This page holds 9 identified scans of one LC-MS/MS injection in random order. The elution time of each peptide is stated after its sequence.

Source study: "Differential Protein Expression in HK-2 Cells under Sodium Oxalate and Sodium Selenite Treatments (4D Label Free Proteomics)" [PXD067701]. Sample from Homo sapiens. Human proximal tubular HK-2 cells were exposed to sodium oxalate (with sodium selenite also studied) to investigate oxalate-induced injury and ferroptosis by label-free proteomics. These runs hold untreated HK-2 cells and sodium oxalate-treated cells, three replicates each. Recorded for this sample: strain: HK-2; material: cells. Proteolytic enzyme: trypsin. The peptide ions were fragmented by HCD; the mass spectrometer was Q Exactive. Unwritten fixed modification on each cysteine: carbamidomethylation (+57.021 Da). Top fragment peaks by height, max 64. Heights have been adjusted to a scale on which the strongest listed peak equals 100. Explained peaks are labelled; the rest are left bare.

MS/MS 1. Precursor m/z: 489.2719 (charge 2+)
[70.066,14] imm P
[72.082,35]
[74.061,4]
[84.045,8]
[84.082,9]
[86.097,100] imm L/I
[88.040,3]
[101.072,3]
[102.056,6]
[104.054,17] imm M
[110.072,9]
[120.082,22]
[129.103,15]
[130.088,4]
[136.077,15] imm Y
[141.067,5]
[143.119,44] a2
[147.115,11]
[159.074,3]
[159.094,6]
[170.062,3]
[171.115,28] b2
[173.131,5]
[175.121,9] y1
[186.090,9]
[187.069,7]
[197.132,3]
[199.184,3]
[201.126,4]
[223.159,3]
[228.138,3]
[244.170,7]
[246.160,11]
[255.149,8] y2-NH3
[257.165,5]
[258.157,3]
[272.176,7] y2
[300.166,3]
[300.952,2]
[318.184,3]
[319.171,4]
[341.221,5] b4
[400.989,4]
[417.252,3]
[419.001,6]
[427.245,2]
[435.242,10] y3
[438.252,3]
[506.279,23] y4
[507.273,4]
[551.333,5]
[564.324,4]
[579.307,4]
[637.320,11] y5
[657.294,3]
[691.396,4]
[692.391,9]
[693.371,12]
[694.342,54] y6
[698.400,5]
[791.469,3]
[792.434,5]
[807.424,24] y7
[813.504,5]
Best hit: GILGMAYPR
Est. probability: 0.99
Elution time: 50.1 minutes

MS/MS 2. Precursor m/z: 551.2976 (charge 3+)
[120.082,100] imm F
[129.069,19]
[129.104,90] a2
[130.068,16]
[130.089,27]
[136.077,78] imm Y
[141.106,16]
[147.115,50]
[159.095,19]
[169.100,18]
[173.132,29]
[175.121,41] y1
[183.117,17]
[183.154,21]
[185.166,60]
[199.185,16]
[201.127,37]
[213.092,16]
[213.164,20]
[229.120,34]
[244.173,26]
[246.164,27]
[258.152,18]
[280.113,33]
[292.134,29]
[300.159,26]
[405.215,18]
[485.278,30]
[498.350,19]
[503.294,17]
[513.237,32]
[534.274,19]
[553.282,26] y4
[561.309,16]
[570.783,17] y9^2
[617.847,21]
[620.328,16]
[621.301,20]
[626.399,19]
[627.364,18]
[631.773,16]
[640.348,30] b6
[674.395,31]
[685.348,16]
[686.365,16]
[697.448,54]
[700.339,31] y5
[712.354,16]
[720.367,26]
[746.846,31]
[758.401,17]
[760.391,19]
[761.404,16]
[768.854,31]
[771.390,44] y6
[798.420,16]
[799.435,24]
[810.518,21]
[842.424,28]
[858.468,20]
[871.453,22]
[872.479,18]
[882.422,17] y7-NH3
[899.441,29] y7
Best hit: VGVQQQLQAFNTYR
Est. probability: 0.99
Elution time: 48.9 minutes

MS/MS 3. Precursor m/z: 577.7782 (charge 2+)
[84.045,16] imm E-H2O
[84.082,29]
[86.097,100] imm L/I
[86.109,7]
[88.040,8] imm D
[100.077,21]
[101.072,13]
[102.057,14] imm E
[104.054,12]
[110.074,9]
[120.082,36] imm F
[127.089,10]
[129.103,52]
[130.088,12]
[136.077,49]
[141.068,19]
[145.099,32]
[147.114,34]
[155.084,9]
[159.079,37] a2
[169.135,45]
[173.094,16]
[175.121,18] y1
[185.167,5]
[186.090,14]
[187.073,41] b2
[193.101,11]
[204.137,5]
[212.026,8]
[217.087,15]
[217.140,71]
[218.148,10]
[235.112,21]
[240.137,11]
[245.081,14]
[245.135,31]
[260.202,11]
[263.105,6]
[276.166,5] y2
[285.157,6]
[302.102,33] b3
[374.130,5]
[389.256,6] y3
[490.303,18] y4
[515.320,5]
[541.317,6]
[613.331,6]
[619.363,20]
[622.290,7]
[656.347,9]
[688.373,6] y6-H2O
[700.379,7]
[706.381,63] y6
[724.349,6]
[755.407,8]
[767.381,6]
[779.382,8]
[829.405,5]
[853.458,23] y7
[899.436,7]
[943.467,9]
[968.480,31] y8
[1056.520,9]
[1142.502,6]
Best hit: GEDFSETLTR
Est. probability: 0.99
Elution time: 23.8 minutes

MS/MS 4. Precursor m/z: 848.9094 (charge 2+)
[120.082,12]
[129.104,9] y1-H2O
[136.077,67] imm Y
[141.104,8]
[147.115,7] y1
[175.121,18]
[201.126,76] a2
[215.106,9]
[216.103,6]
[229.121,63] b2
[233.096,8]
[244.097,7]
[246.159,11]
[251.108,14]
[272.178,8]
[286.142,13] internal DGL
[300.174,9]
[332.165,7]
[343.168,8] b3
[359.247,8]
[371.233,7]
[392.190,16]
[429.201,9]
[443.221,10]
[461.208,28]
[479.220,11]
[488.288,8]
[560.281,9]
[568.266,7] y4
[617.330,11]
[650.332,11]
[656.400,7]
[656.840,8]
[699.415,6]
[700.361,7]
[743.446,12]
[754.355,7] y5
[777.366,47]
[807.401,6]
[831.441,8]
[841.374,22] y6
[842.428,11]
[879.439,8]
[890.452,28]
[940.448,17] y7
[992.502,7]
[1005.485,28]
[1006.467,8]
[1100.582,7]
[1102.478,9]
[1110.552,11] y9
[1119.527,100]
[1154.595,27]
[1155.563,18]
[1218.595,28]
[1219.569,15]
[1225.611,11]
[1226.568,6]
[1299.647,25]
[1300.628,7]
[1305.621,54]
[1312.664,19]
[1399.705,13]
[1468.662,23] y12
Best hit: DLNEDGLVSWEEYK
Est. probability: 0.90
Elution time: 74.9 minutes

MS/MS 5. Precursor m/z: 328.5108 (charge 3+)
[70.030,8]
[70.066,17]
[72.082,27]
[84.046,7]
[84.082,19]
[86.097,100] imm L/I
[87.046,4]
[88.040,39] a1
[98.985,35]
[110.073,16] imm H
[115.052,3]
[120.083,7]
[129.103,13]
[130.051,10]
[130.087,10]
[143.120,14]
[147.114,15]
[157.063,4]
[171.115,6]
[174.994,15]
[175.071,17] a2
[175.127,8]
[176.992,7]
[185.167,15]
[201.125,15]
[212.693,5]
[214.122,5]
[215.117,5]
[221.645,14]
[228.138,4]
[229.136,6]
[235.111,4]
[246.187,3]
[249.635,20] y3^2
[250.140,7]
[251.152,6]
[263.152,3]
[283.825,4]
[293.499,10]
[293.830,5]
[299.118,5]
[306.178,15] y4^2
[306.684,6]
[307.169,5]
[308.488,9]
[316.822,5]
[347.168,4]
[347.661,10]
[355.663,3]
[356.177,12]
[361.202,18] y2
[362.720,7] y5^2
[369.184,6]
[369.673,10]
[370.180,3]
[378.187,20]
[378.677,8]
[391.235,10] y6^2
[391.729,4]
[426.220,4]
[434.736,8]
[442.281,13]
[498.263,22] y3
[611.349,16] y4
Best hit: DSGLLHWR
Est. probability: 0.98
Elution time: 34.1 minutes

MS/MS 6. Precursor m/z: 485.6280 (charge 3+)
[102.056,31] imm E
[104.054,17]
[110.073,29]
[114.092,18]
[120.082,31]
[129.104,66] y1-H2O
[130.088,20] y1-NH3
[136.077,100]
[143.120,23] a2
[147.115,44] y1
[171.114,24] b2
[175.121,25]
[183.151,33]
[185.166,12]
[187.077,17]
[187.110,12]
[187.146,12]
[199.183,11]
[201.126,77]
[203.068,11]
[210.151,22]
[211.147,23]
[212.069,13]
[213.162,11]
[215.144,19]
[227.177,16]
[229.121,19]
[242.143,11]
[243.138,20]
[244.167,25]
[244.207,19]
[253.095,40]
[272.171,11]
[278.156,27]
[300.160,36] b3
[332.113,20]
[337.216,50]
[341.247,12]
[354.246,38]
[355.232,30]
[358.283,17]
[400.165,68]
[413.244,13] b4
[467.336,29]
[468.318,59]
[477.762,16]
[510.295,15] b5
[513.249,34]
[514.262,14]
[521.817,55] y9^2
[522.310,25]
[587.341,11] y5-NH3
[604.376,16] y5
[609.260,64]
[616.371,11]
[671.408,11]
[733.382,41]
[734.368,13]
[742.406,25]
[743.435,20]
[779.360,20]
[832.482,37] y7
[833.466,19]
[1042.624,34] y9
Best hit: LGEIPIVESEIKK
Est. probability: 0.99
Elution time: 51.0 minutes

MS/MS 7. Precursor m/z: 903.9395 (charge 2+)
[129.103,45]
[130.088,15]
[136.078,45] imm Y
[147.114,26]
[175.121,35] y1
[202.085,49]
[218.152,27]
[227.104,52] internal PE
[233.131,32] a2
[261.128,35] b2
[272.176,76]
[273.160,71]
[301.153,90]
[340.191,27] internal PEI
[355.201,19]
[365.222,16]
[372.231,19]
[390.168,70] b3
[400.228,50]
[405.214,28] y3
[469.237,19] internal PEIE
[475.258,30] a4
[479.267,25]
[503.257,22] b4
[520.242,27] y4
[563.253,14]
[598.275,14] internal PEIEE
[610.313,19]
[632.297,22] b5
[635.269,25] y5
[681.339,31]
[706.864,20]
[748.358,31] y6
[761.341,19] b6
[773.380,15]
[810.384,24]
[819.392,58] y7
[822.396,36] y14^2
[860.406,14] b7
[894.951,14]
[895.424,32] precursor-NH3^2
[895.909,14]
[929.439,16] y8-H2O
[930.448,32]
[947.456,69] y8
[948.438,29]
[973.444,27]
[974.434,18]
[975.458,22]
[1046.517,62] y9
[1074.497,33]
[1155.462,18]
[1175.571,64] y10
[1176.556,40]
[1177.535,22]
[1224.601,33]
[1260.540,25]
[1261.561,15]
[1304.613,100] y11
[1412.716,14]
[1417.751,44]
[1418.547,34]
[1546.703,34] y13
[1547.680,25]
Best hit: YPEIEEVQALDDTER
Est. probability: 0.99
Elution time: 55.7 minutes

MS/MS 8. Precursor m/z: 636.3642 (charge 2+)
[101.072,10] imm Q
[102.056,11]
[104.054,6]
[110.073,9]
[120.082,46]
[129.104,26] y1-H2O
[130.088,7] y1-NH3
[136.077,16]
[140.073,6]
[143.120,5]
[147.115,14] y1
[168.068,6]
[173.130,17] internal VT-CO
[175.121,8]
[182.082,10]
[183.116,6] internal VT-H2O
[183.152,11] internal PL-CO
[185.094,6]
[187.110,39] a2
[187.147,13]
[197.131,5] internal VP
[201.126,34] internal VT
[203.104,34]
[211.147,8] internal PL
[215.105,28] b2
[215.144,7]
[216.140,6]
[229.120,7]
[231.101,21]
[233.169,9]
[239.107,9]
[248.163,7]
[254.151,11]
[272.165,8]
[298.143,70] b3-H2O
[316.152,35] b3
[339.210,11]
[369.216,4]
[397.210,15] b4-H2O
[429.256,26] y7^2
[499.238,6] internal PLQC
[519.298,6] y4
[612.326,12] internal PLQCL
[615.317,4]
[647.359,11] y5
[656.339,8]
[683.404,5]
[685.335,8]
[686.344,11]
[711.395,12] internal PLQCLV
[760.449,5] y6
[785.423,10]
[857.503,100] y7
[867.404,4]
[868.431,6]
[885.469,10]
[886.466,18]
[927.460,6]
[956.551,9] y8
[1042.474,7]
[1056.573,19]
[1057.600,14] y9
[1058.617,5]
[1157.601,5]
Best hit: DVTVPLQCLVK
Est. probability: 0.99
Elution time: 82.9 minutes

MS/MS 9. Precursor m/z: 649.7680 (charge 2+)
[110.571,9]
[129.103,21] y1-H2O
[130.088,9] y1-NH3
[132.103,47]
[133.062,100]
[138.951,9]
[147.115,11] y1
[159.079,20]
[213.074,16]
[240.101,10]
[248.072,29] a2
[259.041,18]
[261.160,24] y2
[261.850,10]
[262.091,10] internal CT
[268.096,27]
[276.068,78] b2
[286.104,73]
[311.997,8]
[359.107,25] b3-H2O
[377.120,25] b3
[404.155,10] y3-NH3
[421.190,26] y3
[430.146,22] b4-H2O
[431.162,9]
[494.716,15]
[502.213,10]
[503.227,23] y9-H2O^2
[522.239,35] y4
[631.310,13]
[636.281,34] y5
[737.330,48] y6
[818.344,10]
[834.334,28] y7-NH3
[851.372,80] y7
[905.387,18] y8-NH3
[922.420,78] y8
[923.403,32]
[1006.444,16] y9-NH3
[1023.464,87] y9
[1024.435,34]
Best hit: DCTANTNTCNK
Est. probability: 0.99
Elution time: 11.1 minutes